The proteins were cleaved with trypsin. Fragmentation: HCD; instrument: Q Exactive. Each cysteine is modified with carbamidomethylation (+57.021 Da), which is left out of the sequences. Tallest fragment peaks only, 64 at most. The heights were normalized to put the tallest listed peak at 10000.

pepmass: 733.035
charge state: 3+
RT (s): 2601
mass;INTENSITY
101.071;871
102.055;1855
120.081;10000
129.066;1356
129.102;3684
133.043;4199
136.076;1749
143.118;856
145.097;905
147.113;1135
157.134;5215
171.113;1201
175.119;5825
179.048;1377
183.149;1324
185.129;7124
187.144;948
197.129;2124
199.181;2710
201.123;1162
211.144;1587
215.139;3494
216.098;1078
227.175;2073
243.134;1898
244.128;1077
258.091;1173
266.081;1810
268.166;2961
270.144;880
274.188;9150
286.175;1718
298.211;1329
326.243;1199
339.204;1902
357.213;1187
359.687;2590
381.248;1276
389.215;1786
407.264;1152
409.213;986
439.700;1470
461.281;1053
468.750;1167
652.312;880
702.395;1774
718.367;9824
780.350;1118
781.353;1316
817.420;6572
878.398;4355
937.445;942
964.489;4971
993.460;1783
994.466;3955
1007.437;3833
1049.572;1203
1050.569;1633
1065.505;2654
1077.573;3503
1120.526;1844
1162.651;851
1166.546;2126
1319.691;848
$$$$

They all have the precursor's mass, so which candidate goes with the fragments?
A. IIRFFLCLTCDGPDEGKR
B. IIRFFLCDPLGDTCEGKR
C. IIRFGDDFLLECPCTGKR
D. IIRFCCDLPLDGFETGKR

It is C, IIRFGDDFLLECPCTGKR. The counts of b and y ions that match are 3 for A, 3 for B, 15 for C and 3 for D.

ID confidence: 99%
Annotated peaks:
120.081,imm F
718.367,y6
817.420,b7
175.119,y1
964.489,b8
878.398,y7
133.043,imm C(cam)
1007.437,y8
1077.573,b9
215.139,internal LE-CO
199.181,a2
359.687,y6^2
227.175,b2
243.134,internal LE
102.055,imm E
1120.526,y9
702.395,b6
439.700,y7^2
1049.572,a9
258.091,internal CP
461.281,y4
409.213,b7^2
1319.691,b11
Probably mixed in: LALTAGGVEFDDVR, charge 2, m/z 731.88; its peaks: b2 185.129, y2 274.188, b3 298.211, y3 389.215, y6 780.350, y9 993.460